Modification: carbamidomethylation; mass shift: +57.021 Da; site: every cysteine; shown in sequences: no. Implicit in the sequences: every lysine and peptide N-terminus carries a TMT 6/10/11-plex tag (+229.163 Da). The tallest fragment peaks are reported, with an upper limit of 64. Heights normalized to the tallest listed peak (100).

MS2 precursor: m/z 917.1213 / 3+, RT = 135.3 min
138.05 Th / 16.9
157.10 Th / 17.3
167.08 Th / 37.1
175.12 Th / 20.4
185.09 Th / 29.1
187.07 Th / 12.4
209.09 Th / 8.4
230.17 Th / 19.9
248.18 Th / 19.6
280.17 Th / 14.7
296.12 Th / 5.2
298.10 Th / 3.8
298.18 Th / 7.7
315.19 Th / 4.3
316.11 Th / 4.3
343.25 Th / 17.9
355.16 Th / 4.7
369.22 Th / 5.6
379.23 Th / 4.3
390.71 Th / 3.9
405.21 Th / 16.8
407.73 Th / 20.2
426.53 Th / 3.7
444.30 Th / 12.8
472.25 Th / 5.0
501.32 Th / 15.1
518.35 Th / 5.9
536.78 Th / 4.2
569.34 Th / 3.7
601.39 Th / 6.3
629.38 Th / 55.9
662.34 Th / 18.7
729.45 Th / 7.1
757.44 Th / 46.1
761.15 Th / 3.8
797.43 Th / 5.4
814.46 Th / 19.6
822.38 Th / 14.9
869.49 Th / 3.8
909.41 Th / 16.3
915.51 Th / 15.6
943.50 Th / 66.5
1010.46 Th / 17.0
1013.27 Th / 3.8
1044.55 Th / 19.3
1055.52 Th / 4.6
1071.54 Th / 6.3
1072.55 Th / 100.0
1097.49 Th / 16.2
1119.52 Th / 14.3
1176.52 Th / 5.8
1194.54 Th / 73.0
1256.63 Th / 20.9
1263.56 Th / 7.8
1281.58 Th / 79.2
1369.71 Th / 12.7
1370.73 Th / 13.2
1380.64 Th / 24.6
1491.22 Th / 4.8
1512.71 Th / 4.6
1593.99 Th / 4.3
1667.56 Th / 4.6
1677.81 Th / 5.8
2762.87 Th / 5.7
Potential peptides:
1) LTGQQGEEPSLVSPSTSCGSLTER [confident, 99%]
Mods: only the fixed ones | Chemical formula: C110[13C]4H190N31[15N]O44S | Theoretical neutral mass: 2748.3439 Da | Precursor error: -0.7 ppm | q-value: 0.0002 | Protein: A-kinase anchor protein 9 (AKAP9, Q99996) | Residues the ladder does not order: P9-S10, G19-L21, T22-E23
Peak labels:
138.05 Th / 16.9 (?)
157.10 Th / 17.3 (PS-CO internal)
167.08 Th / 37.1 (PS-H2O internal)
175.12 Th / 20.4 (y1)
185.09 Th / 29.1 (PS internal)
187.07 Th / 12.4 (GE internal)
209.09 Th / 8.4 (?)
230.17 Th / 19.9 (intact tag)
248.18 Th / 19.6 (?)
280.17 Th / 14.7 (PSL-H2O internal)
296.12 Th / 5.2 (?)
298.10 Th / 3.8 (GEE-H2O internal)
298.18 Th / 7.7 (PSL internal)
315.19 Th / 4.3 (?)
316.11 Th / 4.3 (GEE internal)
343.25 Th / 17.9 (b1)
355.16 Th / 4.7 (?)
369.22 Th / 5.6 (?)
379.23 Th / 4.3 (?)
390.71 Th / 3.9 (?)
405.21 Th / 16.8 (y3)
407.73 Th / 20.2 (?)
426.53 Th / 3.7 (?)
444.30 Th / 12.8 (b2)
472.25 Th / 5.0 (?)
501.32 Th / 15.1 (b3)
518.35 Th / 5.9 (?)
536.78 Th / 4.2 (?)
569.34 Th / 3.7 (?)
601.39 Th / 6.3 (a4)
629.38 Th / 55.9 (b4)
662.34 Th / 18.7 (y6)
729.45 Th / 7.1 (a5)
757.44 Th / 46.1 (b5)
761.15 Th / 3.8 (?)
797.43 Th / 5.4 (b6-NH3)
814.46 Th / 19.6 (b6)
822.38 Th / 14.9 (y7)
869.49 Th / 3.8 (?)
909.41 Th / 16.3 (y8)
915.51 Th / 15.6 (a7)
943.50 Th / 66.5 (b7)
1010.46 Th / 17.0 (y9)
1013.27 Th / 3.8 (?)
1044.55 Th / 19.3 (a8)
1055.52 Th / 4.6 (b8-NH3)
1071.54 Th / 6.3 (?)
1072.55 Th / 100.0 (b8)
1097.49 Th / 16.2 (y10)
1119.52 Th / 14.3 (?)
1176.52 Th / 5.8 (?)
1194.54 Th / 73.0 (y11)
1256.63 Th / 20.9 (b10)
1263.56 Th / 7.8 (y12-H2O)
1281.58 Th / 79.2 (y12)
1369.71 Th / 12.7 (b11)
1370.73 Th / 13.2 (?)
1380.64 Th / 24.6 (y13)
1491.22 Th / 4.8 (?)
1512.71 Th / 4.6 (?)
1593.99 Th / 4.3 (?)
1667.56 Th / 4.6 (?)
1677.81 Th / 5.8 (y16)
2762.87 Th / 5.7 (?)

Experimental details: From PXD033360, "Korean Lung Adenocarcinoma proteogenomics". The sample comes from Homo sapiens. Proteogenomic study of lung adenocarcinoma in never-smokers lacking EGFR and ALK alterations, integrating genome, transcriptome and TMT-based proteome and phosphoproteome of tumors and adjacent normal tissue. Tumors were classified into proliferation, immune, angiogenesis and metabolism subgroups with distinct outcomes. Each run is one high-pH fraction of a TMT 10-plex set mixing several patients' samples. The proteins had been digested by trypsin. Note that the data were acquired on Q Exactive with HCD fragmentation.